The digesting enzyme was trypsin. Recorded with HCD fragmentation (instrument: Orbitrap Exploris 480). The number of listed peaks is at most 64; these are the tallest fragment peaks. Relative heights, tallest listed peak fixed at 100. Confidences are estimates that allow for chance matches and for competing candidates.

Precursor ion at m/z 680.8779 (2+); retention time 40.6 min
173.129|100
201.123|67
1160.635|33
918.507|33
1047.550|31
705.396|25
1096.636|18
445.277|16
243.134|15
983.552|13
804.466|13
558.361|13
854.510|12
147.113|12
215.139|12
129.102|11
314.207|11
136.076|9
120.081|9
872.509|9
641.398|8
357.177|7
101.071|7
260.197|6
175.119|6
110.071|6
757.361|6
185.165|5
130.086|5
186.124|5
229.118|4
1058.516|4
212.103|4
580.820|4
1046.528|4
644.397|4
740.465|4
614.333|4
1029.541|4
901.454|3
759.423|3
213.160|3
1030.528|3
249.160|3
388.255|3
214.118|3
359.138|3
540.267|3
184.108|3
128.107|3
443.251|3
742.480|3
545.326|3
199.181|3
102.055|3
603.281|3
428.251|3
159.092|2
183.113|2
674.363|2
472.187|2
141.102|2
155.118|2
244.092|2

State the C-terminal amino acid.
Lysine, symbol K.

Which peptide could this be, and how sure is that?
TVLENVM(ox)LGQIK
Reliability: 0.99

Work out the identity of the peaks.
101.071 is imm Q, 102.055 is imm E, 129.102 is y1-H2O, 130.086 is y1-NH3, 147.113 is y1, 173.129 is a2, 183.113 is b2-H2O, 185.165 is VL-CO internal, 186.124 is NV-CO internal, 201.123 is b2, 213.160 is VL internal, 214.118 is NV internal, 215.139 is LE-CO internal, 243.134 is LE internal, 244.092 is EN internal, 260.197 is y2, 314.207 is b3, 357.177 is LEN internal, 388.255 is y3, 428.251 is y4-NH3, 443.251 is b4, 445.277 is y4, 540.267 is b5-NH3, 558.361 is y5, 580.820 is y10++, 641.398 is y6-CH4SO, 705.396 is y6, 740.465 is y7-CH4SO, 804.466 is y7, 854.510 is y8-CH4SO, 918.507 is y8, 983.552 is y9-CH4SO, 1029.541 is y9-H2O, 1030.528 is y9-NH3, 1047.550 is y9, 1096.636 is y10-CH4SO, 1160.635 is y10

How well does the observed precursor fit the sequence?
Theory gives m/z 680.8789; the error is then -1.4 ppm.